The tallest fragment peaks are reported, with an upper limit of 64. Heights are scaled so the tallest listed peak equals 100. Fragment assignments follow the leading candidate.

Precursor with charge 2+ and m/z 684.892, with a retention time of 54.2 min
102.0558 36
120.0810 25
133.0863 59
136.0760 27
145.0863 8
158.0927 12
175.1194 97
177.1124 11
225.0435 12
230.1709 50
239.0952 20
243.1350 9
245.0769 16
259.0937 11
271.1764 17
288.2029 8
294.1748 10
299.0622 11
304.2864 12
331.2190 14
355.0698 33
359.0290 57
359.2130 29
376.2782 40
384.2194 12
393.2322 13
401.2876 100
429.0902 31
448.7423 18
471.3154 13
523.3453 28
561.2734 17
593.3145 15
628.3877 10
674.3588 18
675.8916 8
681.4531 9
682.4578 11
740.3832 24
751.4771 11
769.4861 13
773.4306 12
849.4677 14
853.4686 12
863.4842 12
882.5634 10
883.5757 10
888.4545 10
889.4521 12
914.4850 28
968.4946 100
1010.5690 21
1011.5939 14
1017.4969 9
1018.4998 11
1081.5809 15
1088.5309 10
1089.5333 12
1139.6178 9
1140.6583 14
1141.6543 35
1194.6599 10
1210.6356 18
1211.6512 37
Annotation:
- 175.1194: y1 +R
- 288.2029: y2 +L
- 401.2876: y3 +I
- 1010.5690: y8
- 359.2130: b1 +[+229.1629]-E
- 593.3145: b3 +FS
- 740.3832: b4 +F
- 853.4686: b5 +L
- 968.4946: b6 +D
- 1081.5809: b7 +I
- 1194.6599: b8 +L
- 158.0927: y1-NH3
- 271.1764: y2-NH3
- 331.2190: a1
- 675.8916: precursor-H2O^2+
- 102.0558: imm(E)
- 120.0810: imm(F)
- 230.1709: tag ion
Call: [+229.1629]-EFSFLDILR, probability 99%
Mods: a TMT 6/10/11-plex tag on the N-terminus
Molecular formula: C62[13C]4H102N13[15N]O17
Monoisotopic mass: 1367.7652 Da
Bonds covered: 7 of 8
Protein match: TBC1 domain family, member 15 (Tbc1d15, F7EZ89)
Organism: Rattus norvegicus
Observed mass: 1367.769 Da
Probably co-isolated: [+229.1629]-DTDIVDEAIYYFK[+229.1629] (3+), giving y1 376.2782, y2 523.3453, b3 561.2734, b4 674.3588, b5 773.4306, y4 849.4677, b6 888.4545, b7 1017.4969, b8 1088.5309

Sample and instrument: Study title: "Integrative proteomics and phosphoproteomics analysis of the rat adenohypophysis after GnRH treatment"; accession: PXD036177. Sample: Rattus norvegicus. Conditions of this sample: material: adenohypophysis; multiplexed conditions: negative control and GnRH (gonadorelin) treated. Digestion: trypsin. Fragmentation: HCD; instrument: Q Exactive HF.